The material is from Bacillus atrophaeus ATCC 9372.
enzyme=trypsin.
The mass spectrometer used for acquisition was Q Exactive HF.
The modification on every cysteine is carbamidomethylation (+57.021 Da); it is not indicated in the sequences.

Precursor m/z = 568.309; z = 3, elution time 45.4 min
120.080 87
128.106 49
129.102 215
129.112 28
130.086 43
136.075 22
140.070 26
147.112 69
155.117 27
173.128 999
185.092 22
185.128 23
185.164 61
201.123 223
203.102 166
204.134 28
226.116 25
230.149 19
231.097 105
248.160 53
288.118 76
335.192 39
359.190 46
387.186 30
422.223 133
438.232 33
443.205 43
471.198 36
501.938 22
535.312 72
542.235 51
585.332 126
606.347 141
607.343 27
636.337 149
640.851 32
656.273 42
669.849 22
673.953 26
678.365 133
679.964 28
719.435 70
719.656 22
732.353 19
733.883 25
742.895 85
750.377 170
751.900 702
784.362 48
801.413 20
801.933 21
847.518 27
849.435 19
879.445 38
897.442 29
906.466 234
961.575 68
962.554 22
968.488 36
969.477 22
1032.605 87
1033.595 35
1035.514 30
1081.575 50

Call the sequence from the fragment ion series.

Taking the precursor at m/z 568.309 with its charge of 3+, we get a neutral mass of 1701.905 Da.

y ladder from the C-terminus, baseline water + proton = 19.018:
y1 147.112: +128.094 = K
y2 248.160: +101.048 = T
y3 335.192: +87.032 = S
y4 422.223: +87.031 = S
y5 535.312: +113.089 = L/I
y6 606.347: +71.035 = A
y7 719.435: +113.088 = L/I
y8 847.518: +128.083 = K
y9 961.575: +114.057 = N
y10 1032.605: +71.030 = A
MH+ - last y ion: 670.31 = a stretch of undetermined residues

Partial sequence: (670.31 Da)ANKLALSSTK. Each L may be isoleucine.

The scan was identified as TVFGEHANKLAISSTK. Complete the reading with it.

The gap of 670.31 is TVFGEH, calculated 670.307.
The peptide's calculated mass is 1701.905 Da.

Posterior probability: 99%
Annotated peaks:
147.11,y1
248.16,y2
335.19,y3
422.22,y4
535.31,y5
606.35,y6
719.44,y7
847.52,y8
961.58,y9
1032.61,y10
585.33,y11^2
678.37,y13^2
751.90,y14^2
201.12,b2
129.10,y1-18
130.09,y1-17
230.15,y2-18
203.10,y4-17^2
640.85,y12-18^2
669.85,y13-17^2
742.90,y14-18^2
173.13,a2
185.13,LA internal
359.19,AISS internal
471.20,FGEH internal
120.08,Imm-F
Probably co-isolated: TEGVNPTGSFK (2+, m/z 568.78): b2 231.10, b3 288.12, b4 387.19, y4 438.23, y6 636.34, y7 750.38, y9 906.47, y10 1035.51